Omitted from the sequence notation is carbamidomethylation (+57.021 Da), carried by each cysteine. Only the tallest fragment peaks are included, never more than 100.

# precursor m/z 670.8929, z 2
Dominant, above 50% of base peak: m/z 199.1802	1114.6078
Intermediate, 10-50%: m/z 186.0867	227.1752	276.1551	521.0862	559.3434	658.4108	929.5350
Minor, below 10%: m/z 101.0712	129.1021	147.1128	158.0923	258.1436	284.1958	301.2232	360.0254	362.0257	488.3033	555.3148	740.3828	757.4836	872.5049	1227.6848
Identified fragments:
m/z 147.11: y1 +K
m/z 276.16: y2 +E
m/z 488.30: y4 +LV
m/z 559.34: y5 +A
m/z 658.41: y6 +V
m/z 757.48: y7 +V
m/z 872.50: y8 +D
m/z 929.54: y9 +G
m/z 1114.61: y11 +GQ
m/z 1227.68: y12 +L
m/z 227.18: b2 +IL
m/z 284.20: b3 +G
m/z 129.10: y1-H2O
m/z 258.14: y2-H2O
m/z 199.18: a2
m/z 158.09: GQ-CO internal
m/z 186.09: GQ internal
m/z 101.07: imm Q
Leading candidate: ILGQGDVVALVEK 99%
Modifications: none
Theoretical neutral mass: 1339.7711 Da
Matched intensity: 88%
Bonds covered: 11 of 12
From protein: Signal recognition particle protein (srp, A0A0H3CCF4)
Location: 295-307
Organism: Caulobacter vibrioides
Precursor neutral mass: 1339.771 Da
Stretches of unproven order: L10-V11

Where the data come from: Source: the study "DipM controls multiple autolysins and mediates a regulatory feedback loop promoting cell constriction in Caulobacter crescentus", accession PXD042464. The material is from Caulobacter vibrioides. Recorded for this sample: strain: NA1000 derivative; material: cells; extract: anti-FLAG co-immunoprecipitation after formaldehyde crosslinking. Cleavage enzyme: trypsin. Instrument: Q Exactive Plus; fragmentation: HCD.